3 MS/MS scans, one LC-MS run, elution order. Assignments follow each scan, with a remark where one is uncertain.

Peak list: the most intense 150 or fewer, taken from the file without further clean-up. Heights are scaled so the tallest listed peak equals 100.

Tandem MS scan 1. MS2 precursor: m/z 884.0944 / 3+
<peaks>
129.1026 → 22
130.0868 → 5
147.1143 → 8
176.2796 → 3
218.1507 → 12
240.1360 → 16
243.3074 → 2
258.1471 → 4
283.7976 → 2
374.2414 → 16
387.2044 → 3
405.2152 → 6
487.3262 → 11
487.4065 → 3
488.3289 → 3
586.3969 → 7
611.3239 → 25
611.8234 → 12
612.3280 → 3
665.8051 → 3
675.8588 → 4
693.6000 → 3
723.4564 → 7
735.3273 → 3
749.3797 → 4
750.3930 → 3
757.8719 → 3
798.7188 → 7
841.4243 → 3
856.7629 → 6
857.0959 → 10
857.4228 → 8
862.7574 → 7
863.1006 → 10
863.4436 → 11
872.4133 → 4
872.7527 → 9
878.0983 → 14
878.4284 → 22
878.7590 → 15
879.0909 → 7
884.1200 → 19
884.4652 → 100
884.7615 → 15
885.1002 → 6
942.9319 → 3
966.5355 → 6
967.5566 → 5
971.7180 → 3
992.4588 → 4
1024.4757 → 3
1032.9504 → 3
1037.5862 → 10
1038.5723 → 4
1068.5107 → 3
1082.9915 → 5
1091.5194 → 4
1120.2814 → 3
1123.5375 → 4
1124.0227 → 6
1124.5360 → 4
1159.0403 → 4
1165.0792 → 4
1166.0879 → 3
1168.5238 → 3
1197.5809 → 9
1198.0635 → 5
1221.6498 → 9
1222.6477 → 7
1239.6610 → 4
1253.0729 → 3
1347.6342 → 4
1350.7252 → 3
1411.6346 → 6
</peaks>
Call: EKFSEKNESGM[Oxidation]QW[Oxidation]ADQHVIGVAK
Confidence: 0.90
Lower-ranked matches: none in contention
Modified residues: oxidation on M11 and oxidation on W13; Elemental formula: C114H176N32O39S; Share of listed intensity explained: 49%; Bonds covered: 14 of 22; Source protein: Ferritin- like diiron domain protein (DEACI_0288, A0A8S0WDX7); Organism: Acididesulfobacillus acetoxydans
Ion assignments:
129.1026  y1-H2O
130.0868  y1-NH3
147.1143  y1
218.1507  y2
240.1360  b2-H2O
258.1471  b2
374.2414  y4
387.2044  b3-H2O
405.2152  b3
487.3262  y5
488.3289  y5 M+1
586.3969  y6
611.3239  y11-H2O++
611.8234  y11-H2O++ M+1
612.3280  y11-H2O++ M+2
675.8588  y12-NH3++
723.4564  y7
749.3797  b6
757.8719  y13++
878.0983  precursor-H2O+++
878.4284  precursor-H2O+++ M+1
878.7590  precursor-H2O+++ M+2
879.0909  precursor-H2O+++ M+3
942.9319  y17-NH3++
966.5355  y9
992.4588  b8
1032.9504  b17++
1037.5862  y10
1123.5375  y20++
1159.0403  b20-NH3++
1221.6498  y11-H2O
1222.6477  y11-H2O M+1
1239.6610  y11
1347.6342  b12-CH4SO
1411.6346  b12

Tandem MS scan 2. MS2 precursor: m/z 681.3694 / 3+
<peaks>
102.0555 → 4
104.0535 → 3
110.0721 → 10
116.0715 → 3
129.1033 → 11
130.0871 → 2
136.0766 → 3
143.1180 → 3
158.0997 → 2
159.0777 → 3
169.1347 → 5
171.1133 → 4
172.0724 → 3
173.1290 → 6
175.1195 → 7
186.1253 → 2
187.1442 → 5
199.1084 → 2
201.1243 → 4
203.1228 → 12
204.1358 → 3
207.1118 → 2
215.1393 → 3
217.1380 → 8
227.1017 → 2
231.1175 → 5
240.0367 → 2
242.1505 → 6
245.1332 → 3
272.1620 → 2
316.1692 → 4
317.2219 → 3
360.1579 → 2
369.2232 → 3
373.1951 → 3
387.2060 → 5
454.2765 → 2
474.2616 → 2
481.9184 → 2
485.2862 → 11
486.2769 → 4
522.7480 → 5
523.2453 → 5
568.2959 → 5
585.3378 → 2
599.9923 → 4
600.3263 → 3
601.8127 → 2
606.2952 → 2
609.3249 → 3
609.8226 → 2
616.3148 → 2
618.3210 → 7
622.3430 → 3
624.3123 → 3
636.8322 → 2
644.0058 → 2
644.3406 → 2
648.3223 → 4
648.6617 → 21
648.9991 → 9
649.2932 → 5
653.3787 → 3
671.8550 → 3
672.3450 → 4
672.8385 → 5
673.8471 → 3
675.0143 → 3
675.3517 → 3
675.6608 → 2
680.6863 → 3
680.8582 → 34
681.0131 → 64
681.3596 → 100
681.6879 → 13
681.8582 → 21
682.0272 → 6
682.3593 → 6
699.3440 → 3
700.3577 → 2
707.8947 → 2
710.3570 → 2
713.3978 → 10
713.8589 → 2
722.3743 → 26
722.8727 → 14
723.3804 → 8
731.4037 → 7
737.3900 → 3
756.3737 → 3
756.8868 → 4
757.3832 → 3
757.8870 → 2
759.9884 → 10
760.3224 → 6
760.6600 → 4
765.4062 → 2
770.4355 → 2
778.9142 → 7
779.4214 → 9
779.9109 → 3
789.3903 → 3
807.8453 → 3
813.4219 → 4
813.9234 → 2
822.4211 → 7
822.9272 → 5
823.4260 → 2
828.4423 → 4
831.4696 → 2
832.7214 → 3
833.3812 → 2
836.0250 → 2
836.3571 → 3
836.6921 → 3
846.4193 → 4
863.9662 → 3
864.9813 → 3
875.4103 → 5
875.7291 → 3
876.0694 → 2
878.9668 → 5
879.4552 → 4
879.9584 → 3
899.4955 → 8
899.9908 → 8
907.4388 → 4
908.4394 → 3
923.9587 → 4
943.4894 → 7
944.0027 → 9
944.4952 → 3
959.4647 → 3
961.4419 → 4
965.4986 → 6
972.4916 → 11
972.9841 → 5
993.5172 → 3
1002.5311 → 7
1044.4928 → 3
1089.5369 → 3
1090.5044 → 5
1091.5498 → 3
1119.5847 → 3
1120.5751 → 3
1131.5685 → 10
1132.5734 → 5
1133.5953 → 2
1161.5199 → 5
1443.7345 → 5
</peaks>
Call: IMAAVLPEKD[Dehydrated]VDGVHPVNR
Confidence: 0.45
Lower-ranked matches: IMAAVLPEKDVD[Dehydrated]GVHPVNR (0.40)
Source protein: Bifunctional protein FolD (folD, A0A8S0WGR9); Organism: Acididesulfobacillus acetoxydans
Ion assignments (best match):
102.0555  Imm-E
104.0535  Imm-M
110.0721  Imm-H
175.1195  y1
217.1380  a2
242.1505  internal AAV
245.1332  b2
316.1692  b3
387.2060  b4
485.2862  y4
486.2769  b5
599.9923  y17+++
600.3263  y17+++ M+1
609.3249  y11++
609.8226  y11++ M+1
622.3430  y5
624.3123  b12-NH3++
713.8589  y13-NH3++
722.3743  y13++
722.8727  y13++ M+1
723.3804  y13++ M+2
778.9142  y14++
779.4214  b15++
828.4423  y15++
863.9662  y16++
899.4955  y17++
899.9908  y17++ M+1
1089.5369  y10
1443.7345  y13

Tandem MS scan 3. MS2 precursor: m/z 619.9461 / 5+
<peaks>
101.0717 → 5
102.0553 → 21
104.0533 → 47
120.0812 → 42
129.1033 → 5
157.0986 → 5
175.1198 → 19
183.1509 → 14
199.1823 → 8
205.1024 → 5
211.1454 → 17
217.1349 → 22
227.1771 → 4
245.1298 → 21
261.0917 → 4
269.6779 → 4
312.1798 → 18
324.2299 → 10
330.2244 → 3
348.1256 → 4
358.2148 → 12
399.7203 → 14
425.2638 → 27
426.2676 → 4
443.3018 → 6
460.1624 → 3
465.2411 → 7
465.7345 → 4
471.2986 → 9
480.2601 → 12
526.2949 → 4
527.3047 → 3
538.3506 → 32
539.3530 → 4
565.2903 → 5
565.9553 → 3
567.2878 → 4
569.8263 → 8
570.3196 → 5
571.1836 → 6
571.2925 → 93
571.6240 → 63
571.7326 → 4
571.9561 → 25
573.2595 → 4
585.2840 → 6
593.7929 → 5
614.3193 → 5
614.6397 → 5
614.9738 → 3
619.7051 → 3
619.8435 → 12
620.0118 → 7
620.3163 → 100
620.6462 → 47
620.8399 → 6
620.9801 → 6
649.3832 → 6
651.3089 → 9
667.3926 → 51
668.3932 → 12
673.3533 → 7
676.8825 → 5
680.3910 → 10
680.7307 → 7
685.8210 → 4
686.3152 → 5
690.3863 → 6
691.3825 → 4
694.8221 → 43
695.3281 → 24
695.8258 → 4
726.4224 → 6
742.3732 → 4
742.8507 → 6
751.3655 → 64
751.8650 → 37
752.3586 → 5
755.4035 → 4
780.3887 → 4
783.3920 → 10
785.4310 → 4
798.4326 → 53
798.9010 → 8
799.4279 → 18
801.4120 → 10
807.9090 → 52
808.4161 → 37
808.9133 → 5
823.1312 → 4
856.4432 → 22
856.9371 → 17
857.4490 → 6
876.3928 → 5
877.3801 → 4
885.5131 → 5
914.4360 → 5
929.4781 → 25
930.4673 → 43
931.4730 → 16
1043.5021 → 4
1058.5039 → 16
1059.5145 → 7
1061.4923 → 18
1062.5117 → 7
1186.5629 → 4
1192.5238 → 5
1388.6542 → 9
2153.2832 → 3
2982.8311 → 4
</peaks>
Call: TMDAPLLLSDPHALPAVTLSAIHDLQAKR isolated at M+1
Confidence: 0.40
Lower-ranked matches: none in contention
Ion assignments:
101.0717  Imm-Q
104.0533  Imm-M
175.1198  y1
205.1024  a2
348.1256  b3
526.2949  y9++
569.8263  y10++
676.8825  y12++
726.4224  y13++
742.3732  b7

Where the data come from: This sample is of Acididesulfobacillus acetoxydans origin. Sample conditions: strain: DSM 29876; material: cells; medium: anoxic basal medium with glycerol and yeast extract; time: mid-exponential phase; treatment: nitrate as electron acceptor (20 mM nitrate). Digest: trypsin. The measurements used Orbitrap Exploris 480 as the mass spectrometer and HCD for fragmentation.